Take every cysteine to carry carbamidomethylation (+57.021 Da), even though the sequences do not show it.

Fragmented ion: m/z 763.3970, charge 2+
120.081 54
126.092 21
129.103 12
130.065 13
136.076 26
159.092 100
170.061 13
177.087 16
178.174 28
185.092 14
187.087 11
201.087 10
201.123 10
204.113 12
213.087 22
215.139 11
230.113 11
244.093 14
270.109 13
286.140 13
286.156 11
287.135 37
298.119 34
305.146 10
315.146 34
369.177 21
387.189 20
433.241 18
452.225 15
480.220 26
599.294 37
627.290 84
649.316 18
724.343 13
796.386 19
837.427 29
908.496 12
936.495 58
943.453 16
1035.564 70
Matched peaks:
* 177.09 = y2 +TG
* 305.15 = y3 +Q
* 480.22 = b4
* 627.29 = b5 +F
* 724.34 = b6 +P
* 837.43 = b7 +L
* 936.50 = b8 +V
* 1035.56 = b9 +V
* 287.14 = y3-18
* 452.23 = a4
* 599.29 = a5
* 908.50 = a8
* 230.11 = internal QT
* 286.16 = internal VW
* 315.15 = internal WQ
* 120.08 = F immonium
* 159.09 = W immonium
Possible identities:
- LNDHFPLVVWQTG: very high, 99%
PTMs: none
Elemental formula: C72H104N18O19
Calculated monoisotopic mass: 1524.7725 Da
Share of listed intensity explained: 61%
Bonds covered: 8 of 12
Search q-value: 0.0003
Termini: one end was not made by the enzyme

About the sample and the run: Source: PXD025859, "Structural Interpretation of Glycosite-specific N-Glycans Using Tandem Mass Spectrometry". Conditions of this sample: organism: Mus musculus; material: brain; treatment: sialidase. Protease used: trypsin. These are HCD spectra acquired on Orbitrap Fusion Lumos.